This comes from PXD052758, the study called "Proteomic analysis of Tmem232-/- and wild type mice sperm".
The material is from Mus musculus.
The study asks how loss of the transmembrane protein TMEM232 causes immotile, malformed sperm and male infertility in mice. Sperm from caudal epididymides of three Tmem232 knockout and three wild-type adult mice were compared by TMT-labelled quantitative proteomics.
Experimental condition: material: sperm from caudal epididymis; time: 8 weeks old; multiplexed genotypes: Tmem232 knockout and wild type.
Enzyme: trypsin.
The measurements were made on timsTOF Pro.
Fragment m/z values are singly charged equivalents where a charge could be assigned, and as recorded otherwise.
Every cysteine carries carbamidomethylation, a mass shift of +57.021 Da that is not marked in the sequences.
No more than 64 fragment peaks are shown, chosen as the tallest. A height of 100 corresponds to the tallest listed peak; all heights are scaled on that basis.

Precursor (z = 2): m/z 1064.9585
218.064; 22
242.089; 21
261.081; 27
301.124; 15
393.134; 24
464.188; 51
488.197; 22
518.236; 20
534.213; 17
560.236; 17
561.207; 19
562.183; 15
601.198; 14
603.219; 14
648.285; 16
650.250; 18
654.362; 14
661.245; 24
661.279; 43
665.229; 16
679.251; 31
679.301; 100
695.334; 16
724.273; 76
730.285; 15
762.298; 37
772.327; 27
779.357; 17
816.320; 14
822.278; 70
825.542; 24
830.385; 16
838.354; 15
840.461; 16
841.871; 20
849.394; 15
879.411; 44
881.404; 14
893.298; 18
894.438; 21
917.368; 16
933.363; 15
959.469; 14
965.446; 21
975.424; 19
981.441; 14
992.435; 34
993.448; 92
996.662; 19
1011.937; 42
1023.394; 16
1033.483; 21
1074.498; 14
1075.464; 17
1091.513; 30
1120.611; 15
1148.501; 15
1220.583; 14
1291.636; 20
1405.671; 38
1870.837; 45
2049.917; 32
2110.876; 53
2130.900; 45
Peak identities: none made
Ranking: no confident match